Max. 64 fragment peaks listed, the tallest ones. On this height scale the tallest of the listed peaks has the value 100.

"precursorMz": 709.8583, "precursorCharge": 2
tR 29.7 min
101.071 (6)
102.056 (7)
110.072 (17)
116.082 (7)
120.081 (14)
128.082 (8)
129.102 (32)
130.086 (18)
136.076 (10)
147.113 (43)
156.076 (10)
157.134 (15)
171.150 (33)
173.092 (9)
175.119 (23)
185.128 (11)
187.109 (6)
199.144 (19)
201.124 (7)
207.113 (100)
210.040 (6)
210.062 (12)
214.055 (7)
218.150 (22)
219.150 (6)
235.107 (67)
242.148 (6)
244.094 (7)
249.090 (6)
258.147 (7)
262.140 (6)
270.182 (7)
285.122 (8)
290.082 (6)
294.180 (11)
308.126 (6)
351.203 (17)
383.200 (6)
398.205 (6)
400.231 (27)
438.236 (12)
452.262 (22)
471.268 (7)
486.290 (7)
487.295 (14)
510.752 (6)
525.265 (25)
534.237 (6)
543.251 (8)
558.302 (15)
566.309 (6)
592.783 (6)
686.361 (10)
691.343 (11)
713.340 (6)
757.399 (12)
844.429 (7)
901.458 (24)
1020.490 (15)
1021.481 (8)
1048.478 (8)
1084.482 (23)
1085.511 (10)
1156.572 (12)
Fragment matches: 175.12 y1, 400.23 y4, 471.27 y5, 558.30 y6, 686.36 y7, 757.40 y8, 844.43 y9, 901.46 y10, 1048.48 y11, 199.14 b2, 270.18 b3, 383.20 y4-NH3, 1156.57 y13-CH4SO, 171.15 a2, 101.07 imm. Q
Best candidate: VVATM(+15.99)GSAQSAPGAR
Confidence in the match: near certain, 99%
Formula: C57H99N19O21S | Calculated monoisotopic mass: 1417.6984 Da | Mass error: +2.6 ppm | Intensity explained: 23% | Bonds covered: 11 of 14 | Organism: Caenorhabditis elegans | Residues whose order the peaks leave open: P12-A14

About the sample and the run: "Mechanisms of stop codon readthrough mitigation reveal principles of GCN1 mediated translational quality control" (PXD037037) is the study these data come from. Species listed for the study: Caenorhabditis elegans and Homo sapiens. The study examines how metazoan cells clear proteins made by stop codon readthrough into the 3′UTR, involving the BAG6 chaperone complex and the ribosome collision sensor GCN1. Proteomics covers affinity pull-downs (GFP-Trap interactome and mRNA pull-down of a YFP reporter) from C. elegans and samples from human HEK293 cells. Digestion enzyme: trypsin. The spectra come from Q Exactive HF, and fragmentation was by HCD.